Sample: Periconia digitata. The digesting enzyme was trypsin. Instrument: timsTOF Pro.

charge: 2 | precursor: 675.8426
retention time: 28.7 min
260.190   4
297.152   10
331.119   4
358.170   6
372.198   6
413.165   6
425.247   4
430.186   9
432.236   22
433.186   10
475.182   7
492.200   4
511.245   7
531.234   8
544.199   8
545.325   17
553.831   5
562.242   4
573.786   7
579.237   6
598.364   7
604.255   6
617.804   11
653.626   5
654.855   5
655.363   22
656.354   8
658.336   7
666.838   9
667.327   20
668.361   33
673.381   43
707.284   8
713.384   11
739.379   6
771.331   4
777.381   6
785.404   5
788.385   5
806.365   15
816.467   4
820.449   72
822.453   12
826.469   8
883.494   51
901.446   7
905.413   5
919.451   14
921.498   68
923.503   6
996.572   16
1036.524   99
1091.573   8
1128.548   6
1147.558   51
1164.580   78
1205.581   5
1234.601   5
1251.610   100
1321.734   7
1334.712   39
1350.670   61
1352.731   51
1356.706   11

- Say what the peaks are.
  432.236 → y4
545.325 → y5
673.381 → y6
820.449 → y7
921.498 → y8
1036.524 → y9
1164.580 → y10
1251.610 → y11
430.186 → b4
531.234 → b5
806.365 → b7
919.451 → b8
656.354 → y6-17
1147.558 → y10-17
573.786 → y10-18^2
297.152 → b3-18
413.165 → b4-17
666.838 → prec-18^2
667.327 → prec-17^2
1350.670 → prec

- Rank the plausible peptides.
  1. VSQDTFQIGDLK	0.99

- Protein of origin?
  Peptidase A1 domain-containing protein (PDIGIT_LOCUS8039, A0A9W4UGL7), residues 105 to 116.